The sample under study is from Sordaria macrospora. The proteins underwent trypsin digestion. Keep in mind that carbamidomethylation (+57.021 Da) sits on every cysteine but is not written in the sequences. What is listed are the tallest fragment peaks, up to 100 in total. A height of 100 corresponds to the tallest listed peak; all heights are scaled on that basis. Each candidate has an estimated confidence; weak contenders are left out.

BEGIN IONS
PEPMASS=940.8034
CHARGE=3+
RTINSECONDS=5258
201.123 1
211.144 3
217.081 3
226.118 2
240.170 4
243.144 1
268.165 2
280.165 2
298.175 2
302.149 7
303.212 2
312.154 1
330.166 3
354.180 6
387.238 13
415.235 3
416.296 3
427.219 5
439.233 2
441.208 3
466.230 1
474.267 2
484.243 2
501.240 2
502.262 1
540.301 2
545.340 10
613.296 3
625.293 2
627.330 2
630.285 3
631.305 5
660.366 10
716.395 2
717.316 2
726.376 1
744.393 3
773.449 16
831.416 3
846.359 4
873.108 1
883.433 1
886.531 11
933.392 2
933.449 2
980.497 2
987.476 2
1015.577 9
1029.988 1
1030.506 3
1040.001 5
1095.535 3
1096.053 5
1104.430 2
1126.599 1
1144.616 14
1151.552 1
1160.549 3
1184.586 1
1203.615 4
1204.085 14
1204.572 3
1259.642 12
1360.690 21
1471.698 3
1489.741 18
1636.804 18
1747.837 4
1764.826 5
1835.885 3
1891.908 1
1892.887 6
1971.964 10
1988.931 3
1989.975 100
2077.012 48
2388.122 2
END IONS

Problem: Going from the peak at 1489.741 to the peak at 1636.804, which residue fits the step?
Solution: Gap 147.063: phenylalanine (F), residue mass 147.068.

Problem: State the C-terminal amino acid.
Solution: Arginine, i.e. R.

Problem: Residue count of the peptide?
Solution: Length: 25 residues.

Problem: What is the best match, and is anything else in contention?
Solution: FGPISEISPGAQFETDEEILDELKR [very high, 99%]

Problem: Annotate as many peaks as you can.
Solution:
y2: 303.21
y3: 416.30
y4: 545.34
y5: 660.37
y6: 773.45
y7: 886.53
y8: 1015.58
y9: 1144.62
y10: 1259.64
y11: 1360.69
y12: 1489.74
y13: 1636.80
y15: 1835.89
y16: 1892.89
y17: 1989.98
y18: 2077.01
y19^2+: 1095.54
b3: 302.15
b4: 415.24
b5: 502.26
b6: 631.31
b7: 744.39
b8: 831.42
b12: 1184.59
y9-18: 1126.60
y14-17: 1747.84
y17-18: 1971.96
y18-18^2+: 1029.99
y18-17^2+: 1030.51
y20-17^2+: 1151.55
b6-18: 613.30
b7-18: 726.38
a4: 387.24
a5: 474.27
a7: 716.40
internal IS: 201.12
internal PI: 211.14
internal SE: 217.08
internal PGA: 226.12
internal GPI: 268.17
internal PIS-18: 280.17
internal PIS: 298.18
internal ISE-18: 312.15
internal ISE: 330.17
internal PISE: 427.22
internal PGAQF: 501.24
internal PISEI: 540.30
internal PISEIS: 627.33
internal PGAQFE: 630.29

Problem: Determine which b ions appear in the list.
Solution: b3, b4, b5, b6, b7, b8 and b12.